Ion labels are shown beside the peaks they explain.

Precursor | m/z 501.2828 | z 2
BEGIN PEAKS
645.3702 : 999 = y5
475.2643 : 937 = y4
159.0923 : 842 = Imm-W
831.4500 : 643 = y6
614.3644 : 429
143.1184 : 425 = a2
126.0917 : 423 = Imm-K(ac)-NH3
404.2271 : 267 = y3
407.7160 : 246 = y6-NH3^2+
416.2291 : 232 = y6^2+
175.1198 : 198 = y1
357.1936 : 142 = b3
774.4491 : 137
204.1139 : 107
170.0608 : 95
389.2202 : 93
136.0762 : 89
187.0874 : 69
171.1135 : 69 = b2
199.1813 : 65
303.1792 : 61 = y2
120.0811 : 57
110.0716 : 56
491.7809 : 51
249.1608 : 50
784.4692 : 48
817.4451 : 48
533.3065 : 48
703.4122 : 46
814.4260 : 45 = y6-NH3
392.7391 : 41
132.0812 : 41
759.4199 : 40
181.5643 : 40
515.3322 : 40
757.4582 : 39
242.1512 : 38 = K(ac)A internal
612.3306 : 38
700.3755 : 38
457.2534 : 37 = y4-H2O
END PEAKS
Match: GLWK(ac)ATQR
Certainty: secure, 99%
Matched intensity: 76%; Backbone bonds with an ion: 6 of 7; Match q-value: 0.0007; Residues whose order the peaks leave open: G1-L2

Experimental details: In terms of species, the sample is from Saccharomyces cerevisiae. Experimental condition: material: cells; medium: medium lacking leucine and uracil. The digestion used trypsin. Acquired on Orbitrap Eclipse with HCD.